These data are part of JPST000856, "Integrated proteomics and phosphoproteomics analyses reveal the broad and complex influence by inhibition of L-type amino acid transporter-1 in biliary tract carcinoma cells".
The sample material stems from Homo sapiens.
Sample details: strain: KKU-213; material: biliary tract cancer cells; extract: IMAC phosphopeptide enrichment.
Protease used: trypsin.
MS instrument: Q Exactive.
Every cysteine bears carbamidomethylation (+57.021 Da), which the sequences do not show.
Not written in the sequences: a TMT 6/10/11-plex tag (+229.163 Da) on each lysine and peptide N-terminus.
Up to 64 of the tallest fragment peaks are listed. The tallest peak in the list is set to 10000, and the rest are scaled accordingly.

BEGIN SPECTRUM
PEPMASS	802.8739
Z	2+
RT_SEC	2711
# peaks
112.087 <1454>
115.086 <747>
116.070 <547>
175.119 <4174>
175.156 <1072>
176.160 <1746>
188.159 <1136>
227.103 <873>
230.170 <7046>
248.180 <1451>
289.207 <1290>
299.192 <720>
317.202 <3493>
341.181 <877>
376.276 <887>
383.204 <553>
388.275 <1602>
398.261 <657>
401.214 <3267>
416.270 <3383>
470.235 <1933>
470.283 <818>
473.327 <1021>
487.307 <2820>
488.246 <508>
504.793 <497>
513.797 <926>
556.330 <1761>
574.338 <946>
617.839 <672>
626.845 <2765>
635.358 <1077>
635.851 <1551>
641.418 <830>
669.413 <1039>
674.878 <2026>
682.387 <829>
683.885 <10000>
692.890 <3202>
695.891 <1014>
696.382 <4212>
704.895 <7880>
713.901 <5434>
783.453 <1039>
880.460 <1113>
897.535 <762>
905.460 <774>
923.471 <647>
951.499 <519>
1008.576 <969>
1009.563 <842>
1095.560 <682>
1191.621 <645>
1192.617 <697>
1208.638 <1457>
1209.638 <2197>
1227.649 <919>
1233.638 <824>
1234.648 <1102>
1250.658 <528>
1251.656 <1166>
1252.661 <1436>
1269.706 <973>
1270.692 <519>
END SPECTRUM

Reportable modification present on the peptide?
Yes, record phosphorylation on S4 and phosphorylation on S8.

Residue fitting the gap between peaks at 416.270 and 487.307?
Between the peaks lies a gap of 71.037, matching alanine (A), for which the residue mass is 71.037.

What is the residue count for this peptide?
It has 11 residues.

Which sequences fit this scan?
1. SVAS[Phospho]LNRS[Phospho]PER (firm)

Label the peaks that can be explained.
y1	175.119
y3	401.214
b1	317.202
b2	416.270
b3	487.307
y3-H2O	383.204
y4-H3PO4	470.235
b2-H2O	398.261
b4-H3PO4	556.330
b5-H3PO4	669.413
b6-H3PO4	783.453
b7-H3PO4^2+	470.283
a1	289.207
a2	388.275
immonium R-NH3	112.087
tag ion	230.170

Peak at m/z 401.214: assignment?
m/z 401.214 is y3: the last 3 residues (PER), charge 1+.

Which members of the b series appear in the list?
b1, b2 and b3.